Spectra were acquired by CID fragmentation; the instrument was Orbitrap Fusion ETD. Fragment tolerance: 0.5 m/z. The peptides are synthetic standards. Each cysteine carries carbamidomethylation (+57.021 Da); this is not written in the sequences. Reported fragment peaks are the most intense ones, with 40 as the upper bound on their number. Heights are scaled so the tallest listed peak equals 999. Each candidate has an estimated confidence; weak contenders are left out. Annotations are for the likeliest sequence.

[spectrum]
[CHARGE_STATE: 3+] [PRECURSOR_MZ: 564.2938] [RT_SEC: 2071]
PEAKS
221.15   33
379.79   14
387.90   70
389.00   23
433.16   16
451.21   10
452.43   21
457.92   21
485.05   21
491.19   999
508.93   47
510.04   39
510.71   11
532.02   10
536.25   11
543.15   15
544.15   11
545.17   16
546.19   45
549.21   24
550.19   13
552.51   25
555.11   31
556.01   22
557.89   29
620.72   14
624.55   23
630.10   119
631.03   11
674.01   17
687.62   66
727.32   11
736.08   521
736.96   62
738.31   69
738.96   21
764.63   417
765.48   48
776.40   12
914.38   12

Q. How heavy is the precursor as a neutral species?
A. (m/z − 1.00728) × 3 = 1689.860 Da.

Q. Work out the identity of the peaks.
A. 387.90 [y6^2], 452.43 [y7^2 +E], 508.93 [y8^2 +I], 630.10 [y10^2 +EI], 687.62 [y11^2 +D], 736.08 [y12^2 +P], 491.19 [y12^3], 764.63 [y13^2 +G], 221.15 [b2 +YG]

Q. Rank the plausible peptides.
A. YGPDEIIEERIQTK
Match probability: 99%
Competing matches: -

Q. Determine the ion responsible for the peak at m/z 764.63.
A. m/z 764.63 is identified as y13^2, representing the last 13 residues (GPDEIIEERIQTK), charge 2+.

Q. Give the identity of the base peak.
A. The peak at m/z 491.19 is y12^3: the last 12 residues (PDEIIEERIQTK), charge 3+.

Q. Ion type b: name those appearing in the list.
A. b2.